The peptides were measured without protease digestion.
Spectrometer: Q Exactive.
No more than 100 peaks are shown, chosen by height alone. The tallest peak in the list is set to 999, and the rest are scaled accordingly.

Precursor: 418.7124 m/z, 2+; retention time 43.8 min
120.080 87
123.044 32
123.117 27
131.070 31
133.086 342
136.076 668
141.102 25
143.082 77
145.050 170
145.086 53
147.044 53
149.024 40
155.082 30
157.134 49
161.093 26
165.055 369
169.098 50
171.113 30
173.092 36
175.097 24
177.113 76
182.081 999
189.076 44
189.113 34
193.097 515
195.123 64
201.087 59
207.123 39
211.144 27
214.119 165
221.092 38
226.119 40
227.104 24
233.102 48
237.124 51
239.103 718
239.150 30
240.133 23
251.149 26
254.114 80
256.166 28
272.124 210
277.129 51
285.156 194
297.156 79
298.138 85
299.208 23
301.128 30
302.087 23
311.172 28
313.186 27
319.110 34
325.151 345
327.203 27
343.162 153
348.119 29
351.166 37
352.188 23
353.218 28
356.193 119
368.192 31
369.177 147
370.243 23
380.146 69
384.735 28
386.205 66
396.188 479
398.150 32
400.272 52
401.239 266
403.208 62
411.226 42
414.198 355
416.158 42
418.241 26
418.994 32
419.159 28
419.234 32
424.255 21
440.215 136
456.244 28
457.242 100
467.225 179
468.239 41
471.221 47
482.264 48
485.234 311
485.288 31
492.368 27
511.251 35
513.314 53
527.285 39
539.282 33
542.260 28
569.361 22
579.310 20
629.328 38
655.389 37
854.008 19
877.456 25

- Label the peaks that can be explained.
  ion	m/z
y(1)	182.081
y(2)	239.103
imm. Y	136.076
b(5)-H2O	396.188
b(5)	414.198
b(4)-H2O	325.151
b(6)	485.234
b(3)	272.124
internal-AAAA	285.156
b(6)-H2O	467.225
internal-AAA	214.119
b(4)	343.162
a(6)	457.242
b(3)-H2O	254.114
internal-AA	143.082
a(5)	386.205
b(2)	201.087
y(2)-H2O	221.092
a(2)	173.092
internal-IG	171.113
internal-AAI	256.166
internal-AAIG	313.186
internal-AAAI	327.203
y(3)	352.188

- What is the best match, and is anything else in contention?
  EAAAAAIGY
Conf.: almost certain, 99%

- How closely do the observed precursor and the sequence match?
  Theoretical m/z 418.7111; mass error +3.2 ppm.